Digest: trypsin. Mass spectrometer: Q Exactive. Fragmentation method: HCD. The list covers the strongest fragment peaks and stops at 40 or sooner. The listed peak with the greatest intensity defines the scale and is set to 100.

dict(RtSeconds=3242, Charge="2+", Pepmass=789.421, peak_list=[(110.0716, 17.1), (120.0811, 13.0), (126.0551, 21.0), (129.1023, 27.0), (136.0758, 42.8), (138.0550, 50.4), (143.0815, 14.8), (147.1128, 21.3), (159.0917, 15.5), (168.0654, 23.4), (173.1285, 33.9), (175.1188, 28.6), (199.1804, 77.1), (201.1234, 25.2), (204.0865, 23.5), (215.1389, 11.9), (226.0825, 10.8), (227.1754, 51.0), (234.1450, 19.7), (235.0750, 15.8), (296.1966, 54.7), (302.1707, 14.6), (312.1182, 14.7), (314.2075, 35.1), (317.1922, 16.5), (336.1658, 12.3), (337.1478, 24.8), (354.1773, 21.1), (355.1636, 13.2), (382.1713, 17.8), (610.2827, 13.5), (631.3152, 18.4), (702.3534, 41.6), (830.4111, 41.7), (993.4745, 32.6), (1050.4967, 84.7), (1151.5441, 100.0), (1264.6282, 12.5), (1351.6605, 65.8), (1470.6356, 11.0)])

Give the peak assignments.
imm Y at 136.0758; internal AA at 143.0815; internal IS-CO at 173.1285; y1 at 175.1188; a2 at 199.1804; internal IS at 201.1234; internal IT at 215.1389; b2 at 227.1754; b3-H2O at 296.1966; internal SIT at 302.1707; b3 at 314.2075; y3 at 317.1922; y6 at 631.3152; y7 at 702.3534; y8 at 830.4111; y9 at 993.4745; y10 at 1050.4967; y11 at 1151.5441; y12 at 1264.6282; y13 at 1351.6605

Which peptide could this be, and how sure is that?
IISITGYQANAEAAR - 0.99

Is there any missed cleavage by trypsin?
No.